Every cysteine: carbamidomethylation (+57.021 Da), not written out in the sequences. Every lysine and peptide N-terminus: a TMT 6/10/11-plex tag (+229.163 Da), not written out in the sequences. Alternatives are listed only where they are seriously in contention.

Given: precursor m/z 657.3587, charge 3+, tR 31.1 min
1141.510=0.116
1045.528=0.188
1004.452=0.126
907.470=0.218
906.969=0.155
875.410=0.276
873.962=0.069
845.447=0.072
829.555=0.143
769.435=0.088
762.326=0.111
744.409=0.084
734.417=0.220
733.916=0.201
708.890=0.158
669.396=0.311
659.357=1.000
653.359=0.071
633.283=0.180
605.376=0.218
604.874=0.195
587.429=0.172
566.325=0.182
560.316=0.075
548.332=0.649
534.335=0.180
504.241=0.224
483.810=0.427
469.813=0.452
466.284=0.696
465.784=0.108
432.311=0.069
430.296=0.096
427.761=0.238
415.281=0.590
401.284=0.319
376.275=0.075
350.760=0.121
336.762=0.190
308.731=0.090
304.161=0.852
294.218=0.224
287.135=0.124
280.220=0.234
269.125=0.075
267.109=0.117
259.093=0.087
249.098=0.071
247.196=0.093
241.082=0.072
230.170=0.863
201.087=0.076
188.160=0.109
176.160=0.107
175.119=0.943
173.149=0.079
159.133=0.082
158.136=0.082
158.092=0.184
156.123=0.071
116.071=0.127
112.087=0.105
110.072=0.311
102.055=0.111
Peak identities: 102.06 [E immonium], 110.07 [H immonium], 112.09 [R-NH3 immonium], 158.09 [y1-NH3], 175.12 [y1], 201.09 [int. EA], 230.17 [intact tag], 241.08 [int. EE-H2O], 259.09 [int. EE], 267.11 [int. Q(deam)H], 287.14 [y2-NH3], 294.22 [b1 2+], 304.16 [y2], 350.76 [b2 2+], 415.28 [b3 2+], 483.81 [b4 2+], 504.24 [y4], 548.33 [b5 2+], 587.43 [b1], 604.87 [b6 2+], 605.38 [b6 2+ iso1], 633.28 [y5], 669.40 [b7 2+], 733.92 [b8 2+], 734.42 [b8 2+ iso1], 762.33 [y6], 769.44 [b9 2+], 829.56 [b3], 875.41 [y7], 1004.45 [y8], 1141.51 [y9]
Top hit: KIQ(deam)HELEEAEER 50%; KLQ(deam)HELEEAEER 50%

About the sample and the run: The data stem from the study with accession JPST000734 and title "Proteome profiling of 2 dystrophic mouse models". Sample: Mus musculus. Sample details: strain: C57BL/6 background; material: tibialis anterior muscle; health: mixed: healthy and Duchenne muscular dystrophy models; multiplexed genotypes: wild type, mdx, mdx52 (3 mice each); fraction: IEF fraction 53. Enzyme used for proteolysis: trypsin. Instrument and fragmentation method: Q Exactive, HCD.